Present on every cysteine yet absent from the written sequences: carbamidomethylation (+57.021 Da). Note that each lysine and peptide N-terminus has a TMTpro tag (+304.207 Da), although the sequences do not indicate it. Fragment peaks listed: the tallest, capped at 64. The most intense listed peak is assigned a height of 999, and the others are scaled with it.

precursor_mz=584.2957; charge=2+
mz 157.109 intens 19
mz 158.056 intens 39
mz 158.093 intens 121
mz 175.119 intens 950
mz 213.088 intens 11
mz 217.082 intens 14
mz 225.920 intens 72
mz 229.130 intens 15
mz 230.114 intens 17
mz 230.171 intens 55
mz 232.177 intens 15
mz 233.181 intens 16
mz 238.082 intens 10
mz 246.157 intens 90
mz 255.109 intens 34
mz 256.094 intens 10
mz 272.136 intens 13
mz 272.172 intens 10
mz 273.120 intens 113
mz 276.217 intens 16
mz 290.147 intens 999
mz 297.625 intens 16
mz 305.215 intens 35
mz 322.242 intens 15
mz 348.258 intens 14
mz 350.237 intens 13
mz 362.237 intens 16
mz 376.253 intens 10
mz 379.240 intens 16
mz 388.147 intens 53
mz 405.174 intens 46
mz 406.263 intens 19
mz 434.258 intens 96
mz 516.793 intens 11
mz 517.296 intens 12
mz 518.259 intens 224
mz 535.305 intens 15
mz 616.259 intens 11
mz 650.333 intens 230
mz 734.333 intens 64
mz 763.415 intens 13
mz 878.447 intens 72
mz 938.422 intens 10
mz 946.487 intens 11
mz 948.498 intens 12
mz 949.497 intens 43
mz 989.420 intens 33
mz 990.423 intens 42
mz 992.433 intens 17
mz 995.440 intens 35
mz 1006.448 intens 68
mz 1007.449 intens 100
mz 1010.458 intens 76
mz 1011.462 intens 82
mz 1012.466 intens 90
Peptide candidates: {"ETDIDDR": "98%"}
Mods: only the fixed ones; Bond coverage: 6 of 6; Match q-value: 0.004; Species: Rattus norvegicus; Precursor neutral mass: 1166.577 Da; Residues whose order the peaks leave open: none
Peak labels: 175.12 -> y1 +R, 290.15 -> y2 +D, 405.17 -> y3 +D, 518.26 -> y4 +I, 734.33 -> y6 +TD, 434.26 -> b1 +E, 535.31 -> b2 +T, 650.33 -> b3 +D, 763.42 -> b4 +I, 878.45 -> b5 +D, 157.11 -> y1-H2O, 158.09 -> y1-NH3, 272.14 -> y2-H2O, 273.12 -> y2-NH3, 388.15 -> y3-NH3, 616.26 -> y5-NH3, 517.30 -> b2-H2O, 406.26 -> a1, 217.08 -> internal-TD, 305.22 -> cleaved tag

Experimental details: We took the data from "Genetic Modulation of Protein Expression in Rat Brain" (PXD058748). The sample analysed here came from Rattus norvegicus. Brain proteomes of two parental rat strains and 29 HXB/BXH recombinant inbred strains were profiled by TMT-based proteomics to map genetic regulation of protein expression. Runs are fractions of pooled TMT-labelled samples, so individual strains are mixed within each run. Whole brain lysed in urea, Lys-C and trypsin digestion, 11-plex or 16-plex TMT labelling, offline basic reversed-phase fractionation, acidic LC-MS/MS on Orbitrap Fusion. Experimental condition: material: whole brain. Enzymatic digestion was performed using trypsin. Mass spectrometer Orbitrap Fusion, fragmentation HCD.